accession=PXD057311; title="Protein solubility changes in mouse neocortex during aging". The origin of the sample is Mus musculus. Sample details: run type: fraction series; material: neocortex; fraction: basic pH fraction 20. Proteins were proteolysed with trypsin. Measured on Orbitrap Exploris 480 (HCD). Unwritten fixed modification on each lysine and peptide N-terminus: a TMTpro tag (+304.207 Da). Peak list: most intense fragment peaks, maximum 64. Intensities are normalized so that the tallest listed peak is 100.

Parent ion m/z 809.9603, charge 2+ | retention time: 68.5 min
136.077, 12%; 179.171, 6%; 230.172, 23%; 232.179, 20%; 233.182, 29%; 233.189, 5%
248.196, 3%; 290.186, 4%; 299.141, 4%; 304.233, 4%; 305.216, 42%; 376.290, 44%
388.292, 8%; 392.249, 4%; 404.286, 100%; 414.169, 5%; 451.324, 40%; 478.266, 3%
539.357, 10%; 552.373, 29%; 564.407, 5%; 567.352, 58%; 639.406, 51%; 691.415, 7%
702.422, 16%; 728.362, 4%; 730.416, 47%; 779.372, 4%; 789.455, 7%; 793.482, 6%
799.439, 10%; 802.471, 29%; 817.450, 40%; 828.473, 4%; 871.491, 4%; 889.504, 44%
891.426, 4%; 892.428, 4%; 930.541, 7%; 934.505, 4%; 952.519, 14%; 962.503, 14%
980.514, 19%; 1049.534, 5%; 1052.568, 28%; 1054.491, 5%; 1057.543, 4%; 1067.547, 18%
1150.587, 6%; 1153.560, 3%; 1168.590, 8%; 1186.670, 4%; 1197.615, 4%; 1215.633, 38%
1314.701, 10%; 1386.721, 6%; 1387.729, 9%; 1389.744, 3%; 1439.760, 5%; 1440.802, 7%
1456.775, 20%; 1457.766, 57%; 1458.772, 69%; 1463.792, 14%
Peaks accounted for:
136.077 imm(Y)
305.216 intact tag
376.290 a1
404.286 b1
414.169 internal YYS
451.324 y1
539.357 a2
552.373 y2
567.352 b2
639.406 y3
702.422 a3
730.416 b3
789.455 a4
799.439 b4-H2O
802.471 y4
817.450 b4
871.491 y5-H2O
889.504 y5
952.519 a5
962.503 b5-H2O
980.514 b5
1049.534 b6-H2O
1052.568 y6
1067.547 b6
1150.587 b7-H2O
1168.590 b7
1197.615 y7-H2O
1215.633 y7
Ranked matches:
1) VYYSYSTK | high
Taxon: Mus musculus; Stretches of unproven order: none